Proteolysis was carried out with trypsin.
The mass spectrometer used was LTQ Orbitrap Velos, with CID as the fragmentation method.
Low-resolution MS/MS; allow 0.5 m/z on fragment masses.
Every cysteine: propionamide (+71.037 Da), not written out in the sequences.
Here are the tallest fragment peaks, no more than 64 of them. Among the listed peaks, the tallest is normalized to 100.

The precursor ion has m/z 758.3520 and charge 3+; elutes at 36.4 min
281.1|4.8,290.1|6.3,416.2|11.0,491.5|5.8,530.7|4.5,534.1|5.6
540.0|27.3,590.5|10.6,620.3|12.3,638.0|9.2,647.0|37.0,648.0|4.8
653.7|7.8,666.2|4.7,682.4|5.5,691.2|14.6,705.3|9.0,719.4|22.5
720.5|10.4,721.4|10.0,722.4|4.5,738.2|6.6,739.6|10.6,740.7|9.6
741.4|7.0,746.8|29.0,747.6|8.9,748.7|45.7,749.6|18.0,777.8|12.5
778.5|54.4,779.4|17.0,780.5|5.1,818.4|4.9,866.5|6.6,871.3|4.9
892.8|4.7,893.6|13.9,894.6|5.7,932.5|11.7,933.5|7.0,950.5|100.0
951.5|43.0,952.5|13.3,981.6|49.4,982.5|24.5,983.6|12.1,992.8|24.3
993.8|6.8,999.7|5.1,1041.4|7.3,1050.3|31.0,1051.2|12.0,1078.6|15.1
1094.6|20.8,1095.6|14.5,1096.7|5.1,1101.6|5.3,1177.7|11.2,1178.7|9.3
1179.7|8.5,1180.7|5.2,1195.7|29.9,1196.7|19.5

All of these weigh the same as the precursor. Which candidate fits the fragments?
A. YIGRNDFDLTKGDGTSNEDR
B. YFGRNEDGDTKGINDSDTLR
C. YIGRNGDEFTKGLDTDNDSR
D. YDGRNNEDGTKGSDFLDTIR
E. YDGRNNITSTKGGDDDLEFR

A, i.e. YIGRNDFDLTKGDGTSNEDR. b and y ions matched: 24 for A, 6 for B, 5 for C, 4 for D and 5 for E.

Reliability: 99%
Interpreted peaks: 290.1 y2, 491.5 b8^2, 540.0 y10^2, 590.5 y11^2, 620.3 y5, 638.0 y12-H2O^2, 647.0 y12^2, 691.2 b12^2, 719.4 b6, 720.5 b6 M+1, 721.4 y6, 722.4 y6 M+1, 739.6 b13-H2O^2, 748.7 b13^2, 778.5 y7, 779.4 y7 M+1, 866.5 b7, 892.8 y16^2, 893.6 y8, 894.6 y8 M+1, 932.5 y9-H2O, 950.5 y9, 951.5 y9 M+1, 981.6 b8, 982.5 b8 M+1, 992.8 b18^2, 1050.3 b19^2, 1078.6 y10, 1094.6 b9, 1095.6 b9 M+1, 1177.7 b10-H2O, 1178.7 b10-H2O M+1, 1195.7 b10, 1196.7 b10 M+1